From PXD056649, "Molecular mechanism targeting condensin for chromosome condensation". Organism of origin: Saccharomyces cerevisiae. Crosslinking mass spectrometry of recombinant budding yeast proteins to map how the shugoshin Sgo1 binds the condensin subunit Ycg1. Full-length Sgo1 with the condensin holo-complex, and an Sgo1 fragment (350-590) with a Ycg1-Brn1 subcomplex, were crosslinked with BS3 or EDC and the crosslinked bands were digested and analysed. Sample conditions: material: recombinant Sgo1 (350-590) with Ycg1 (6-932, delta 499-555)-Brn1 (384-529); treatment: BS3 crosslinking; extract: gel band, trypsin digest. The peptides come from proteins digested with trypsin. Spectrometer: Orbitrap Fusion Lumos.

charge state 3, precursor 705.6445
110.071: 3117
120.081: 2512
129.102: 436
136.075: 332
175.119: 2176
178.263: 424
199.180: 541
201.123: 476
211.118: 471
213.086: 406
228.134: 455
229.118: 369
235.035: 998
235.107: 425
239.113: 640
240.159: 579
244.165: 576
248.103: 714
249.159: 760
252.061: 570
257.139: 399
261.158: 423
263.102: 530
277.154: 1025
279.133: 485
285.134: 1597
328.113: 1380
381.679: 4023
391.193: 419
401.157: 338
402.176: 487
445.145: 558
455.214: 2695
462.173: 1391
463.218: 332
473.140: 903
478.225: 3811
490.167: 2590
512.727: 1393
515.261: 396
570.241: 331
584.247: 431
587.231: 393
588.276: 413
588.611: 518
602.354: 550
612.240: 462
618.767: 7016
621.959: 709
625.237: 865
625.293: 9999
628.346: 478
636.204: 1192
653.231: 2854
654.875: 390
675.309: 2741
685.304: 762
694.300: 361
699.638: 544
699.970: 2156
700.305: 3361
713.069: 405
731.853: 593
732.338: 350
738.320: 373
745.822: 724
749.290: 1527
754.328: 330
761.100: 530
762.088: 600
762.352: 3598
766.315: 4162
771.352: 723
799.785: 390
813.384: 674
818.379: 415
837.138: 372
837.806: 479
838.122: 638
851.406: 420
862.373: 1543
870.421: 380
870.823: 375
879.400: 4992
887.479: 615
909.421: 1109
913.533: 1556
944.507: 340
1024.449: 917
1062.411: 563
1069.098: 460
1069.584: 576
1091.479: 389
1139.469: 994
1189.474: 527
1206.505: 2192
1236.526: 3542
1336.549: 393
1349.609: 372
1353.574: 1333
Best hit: NDTHYLLPDDFHFSTDR and a sodium ion in place of a proton (+21.982 Da), position not fixed by the fragments
Match confidence: 90%
Organism: Saccharomyces cerevisiae
Ions assigned: {"y5": 625.293, "y10++": 618.767, "b7": 879.400, "b6": 766.315, "y6++": 381.679, "y4": 478.225, "y6": 762.352, "y10": 1236.526, "precursor-NH3+++ isotope": 700.305, "imm H": 110.071, "b5": 653.231, "y11++": 675.309, "y7++": 455.214, "b4": 490.167, "imm F": 120.081, "b10": 1206.505, "y1": 175.119, "precursor-NH3+++": 699.970, "int FH": 285.134, "b7-NH3": 862.373, "b6-NH3": 749.290, "y8++": 512.727, "a4": 462.173, "int PDD": 328.113, "b11": 1353.574, "b5-NH3": 636.204, "y7": 909.421, "int YL": 277.154, "b2-NH3": 235.035, "y9": 1139.469, "y8": 1024.449, "b4-NH3": 473.140, "a5": 625.237, "int YL-CO": 249.159, "b12++": 745.822, "y15+++": 621.959, "y13++": 813.384, "int TH": 239.113, "y12++": 731.853, "b2": 252.061, "precursor-H2O+++": 699.638, "int DF": 263.102, "b10-NH3": 1189.474, "y14+++ isotope": 588.611, "int THY": 402.176, "int TH-CO": 211.118, "int PDDFH": 612.240, "int FS": 235.107, "a7": 851.406, "y3": 391.193, "y14+++": 588.276, "int PD": 213.086, "int FH-CO": 257.139, "int THYL": 515.261, "b11-NH3": 1336.549, "b9": 1091.479, "a6": 738.320, "y11": 1349.609, "imm Y": 136.075, "y9++": 570.241}